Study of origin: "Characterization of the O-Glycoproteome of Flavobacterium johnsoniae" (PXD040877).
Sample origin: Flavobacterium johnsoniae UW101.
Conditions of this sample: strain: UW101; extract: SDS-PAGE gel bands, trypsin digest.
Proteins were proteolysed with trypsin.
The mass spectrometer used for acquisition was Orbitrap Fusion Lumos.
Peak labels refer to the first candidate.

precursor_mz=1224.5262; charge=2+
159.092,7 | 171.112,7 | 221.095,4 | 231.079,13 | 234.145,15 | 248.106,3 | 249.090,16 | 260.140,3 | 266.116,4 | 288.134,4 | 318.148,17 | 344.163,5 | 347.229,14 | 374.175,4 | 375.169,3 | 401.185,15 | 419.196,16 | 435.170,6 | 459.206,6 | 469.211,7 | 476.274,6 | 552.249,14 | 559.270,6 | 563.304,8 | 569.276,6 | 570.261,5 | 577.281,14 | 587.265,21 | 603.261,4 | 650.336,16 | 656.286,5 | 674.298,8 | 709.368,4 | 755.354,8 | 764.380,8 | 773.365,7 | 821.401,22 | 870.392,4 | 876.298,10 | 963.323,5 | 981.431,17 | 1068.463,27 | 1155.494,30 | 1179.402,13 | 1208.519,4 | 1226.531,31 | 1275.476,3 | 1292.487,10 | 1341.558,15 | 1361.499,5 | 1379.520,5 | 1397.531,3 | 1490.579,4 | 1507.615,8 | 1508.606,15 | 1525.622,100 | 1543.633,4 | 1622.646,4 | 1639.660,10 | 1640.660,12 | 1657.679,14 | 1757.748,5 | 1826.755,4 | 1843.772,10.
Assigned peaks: 159.092 [W immonium], 171.112 [b2], 221.095 [int(M(ox)T-CO)], 231.079 [int(M(ox)T-H2O)], 234.145 [y2], 249.090 [int(M(ox)T)], 260.140 [int(TW-CO)], 288.134 [int(TW)], 318.148 [b3], 347.229 [y3], 375.169 [int(TWS)], 401.185 [b4-H2O], 419.196 [b4], 435.170 [int(M(ox)TW)], 476.274 [y4], 563.304 [y5], 587.265 [b5-H2O], 650.336 [y6], 674.298 [b6-H2O], 764.380 [y7], 773.365 [b7-H2O], 821.401 [y8], 981.431 [y9], 1068.463 [y10], 1155.494 [y11], 1208.519 [y12-H2O], 1226.531 [y12], 1341.558 [y13], 1525.622 [y14-H2O], 1543.633 [y14], 1639.660 [y15-H2O], 1640.660 [y15-NH3], 1657.679 [y15], 1826.755 [y17-NH3], 1843.772 [y17]
Peptide call: GLM(ox)TWSVNW(ox)DASSC(cam)GNSSELSK
Estimated probability: 90%
Close rivals: -
PTMs: oxidation on M3, oxidation on W9 and carbamidomethylation on C14; Elemental formula: C101H154N28O39S2; Precursor mass error: +0.4 ppm; Explained intensity: 73%; Order not fixed by the main ion series: G1-L2, S6-V7, S21-K22